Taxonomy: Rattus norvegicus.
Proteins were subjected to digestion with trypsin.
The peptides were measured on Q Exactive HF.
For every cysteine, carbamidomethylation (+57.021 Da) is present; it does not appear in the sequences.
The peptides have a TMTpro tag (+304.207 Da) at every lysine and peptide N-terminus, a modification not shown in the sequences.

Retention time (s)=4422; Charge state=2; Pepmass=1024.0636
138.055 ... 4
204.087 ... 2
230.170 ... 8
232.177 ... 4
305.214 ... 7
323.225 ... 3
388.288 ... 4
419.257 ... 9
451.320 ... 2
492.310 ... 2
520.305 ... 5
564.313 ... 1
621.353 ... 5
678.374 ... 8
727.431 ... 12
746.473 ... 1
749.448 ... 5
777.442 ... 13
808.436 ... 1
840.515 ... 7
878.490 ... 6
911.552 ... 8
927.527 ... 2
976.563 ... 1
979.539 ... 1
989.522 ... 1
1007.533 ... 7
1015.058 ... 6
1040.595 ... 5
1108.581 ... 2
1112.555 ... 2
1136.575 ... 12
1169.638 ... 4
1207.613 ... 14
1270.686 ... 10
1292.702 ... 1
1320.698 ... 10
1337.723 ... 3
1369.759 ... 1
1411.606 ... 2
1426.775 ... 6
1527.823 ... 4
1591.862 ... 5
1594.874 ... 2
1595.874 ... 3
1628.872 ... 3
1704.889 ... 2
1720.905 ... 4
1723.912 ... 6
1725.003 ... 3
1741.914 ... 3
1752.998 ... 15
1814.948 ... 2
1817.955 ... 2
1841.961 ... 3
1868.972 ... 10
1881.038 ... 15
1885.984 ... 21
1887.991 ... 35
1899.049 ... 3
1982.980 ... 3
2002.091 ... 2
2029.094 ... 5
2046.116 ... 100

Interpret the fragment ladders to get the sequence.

Precursor at m/z 1024.0636 and 2+, hence neutral mass 2046.113 Da.

Take water plus a proton (19.018) as the start and read the y series from the C-terminus:
y? 727.431: +708.413 = unidentified residues
y? 840.515: +113.084 = L/I
y? 911.552: +71.037 = A
y? 1040.595: +129.043 = E
y? 1169.638: +129.043 = E
y? 1270.686: +101.048 = T
y? 1369.759: +99.073 = V
y? 1426.775: +57.016 = G
y? 1527.823: +101.048 = T
y? 1628.872: +101.049 = T
Last y -> MH+ (whole peptide): 418.25 = N with the terminal +304.21

We read the b series from the N-terminus, starting from a proton (1.007):
b1 419.257: +418.250 = N with the terminal +304.21
b2 520.305: +101.048 = T
b3 621.353: +101.048 = T
b4 678.374: +57.021 = G
b5 777.442: +99.068 = V
b6 878.490: +101.048 = T
b7 1007.533: +129.043 = E
b8 1136.575: +129.042 = E
b9 1207.613: +71.038 = A
b10 1320.698: +113.085 = L/I
b11 1752.998: +432.300 = K(+304.21)
The whole peptide (MH+ - H2O) lies 276.11 above the last b ion, matching perhaps E + F (order unknown)

Putting the steps together: NTTGVTEEALK[276.11 Da]. This is not a full sequence. Leu and Ile weigh the same, so both are written L.

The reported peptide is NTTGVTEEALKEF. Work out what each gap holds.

EF weighs 276.111, for the gap of 276.11.
Calculated mass 2046.113 Da; observed 2046.113 Da.

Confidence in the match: 0.99
Peak annotations:
* 305.214 = tag ion
* 419.257 = b1
* 492.310 = a2
* 520.305 = b2
* 621.353 = b3
* 678.374 = b4
* 727.431 = y3
* 746.473 = int EALK
* 749.448 = a5
* 777.442 = b5
* 840.515 = y4
* 878.490 = b6
* 911.552 = y5
* 979.539 = a7
* 989.522 = b7-H2O
* 1007.533 = b7
* 1015.058 = precursor-H2O++
* 1040.595 = y6
* 1108.581 = a8
* 1136.575 = b8
* 1169.638 = y7
* 1207.613 = b9
* 1270.686 = y8
* 1292.702 = a10
* 1320.698 = b10
* 1369.759 = y9
* 1426.775 = y10
* 1527.823 = y11
* 1628.872 = y12
* 1725.003 = a11
* 1752.998 = b11